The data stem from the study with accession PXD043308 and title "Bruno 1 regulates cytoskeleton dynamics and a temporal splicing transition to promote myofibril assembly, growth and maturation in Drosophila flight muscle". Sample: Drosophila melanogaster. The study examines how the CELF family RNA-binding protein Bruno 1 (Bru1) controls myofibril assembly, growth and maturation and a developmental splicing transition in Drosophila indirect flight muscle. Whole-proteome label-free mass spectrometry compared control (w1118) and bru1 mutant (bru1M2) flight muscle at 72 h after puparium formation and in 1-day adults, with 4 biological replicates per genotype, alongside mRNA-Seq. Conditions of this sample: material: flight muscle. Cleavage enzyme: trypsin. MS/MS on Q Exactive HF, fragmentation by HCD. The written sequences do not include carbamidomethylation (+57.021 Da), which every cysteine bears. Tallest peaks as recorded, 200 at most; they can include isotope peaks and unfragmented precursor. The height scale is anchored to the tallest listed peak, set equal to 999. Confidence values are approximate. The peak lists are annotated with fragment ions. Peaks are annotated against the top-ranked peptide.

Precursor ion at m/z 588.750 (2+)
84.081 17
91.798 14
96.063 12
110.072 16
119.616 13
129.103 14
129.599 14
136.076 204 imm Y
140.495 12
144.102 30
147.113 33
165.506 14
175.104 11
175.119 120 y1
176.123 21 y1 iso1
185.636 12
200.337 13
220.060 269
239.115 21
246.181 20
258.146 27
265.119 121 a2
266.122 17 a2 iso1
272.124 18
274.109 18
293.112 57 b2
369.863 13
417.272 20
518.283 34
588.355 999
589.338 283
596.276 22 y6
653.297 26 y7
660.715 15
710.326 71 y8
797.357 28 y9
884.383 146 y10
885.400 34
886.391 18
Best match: YESSGGGGGSYR
Confidence: confident
Modifications: none | Chemical formula: C48H69N15O20 | Share of listed intensity explained: 29% | Cleavages seen: 6 of 11 | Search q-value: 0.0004 | Protein match: Caprin homolog (Capr, Q9I7D3) | Residues: 893-904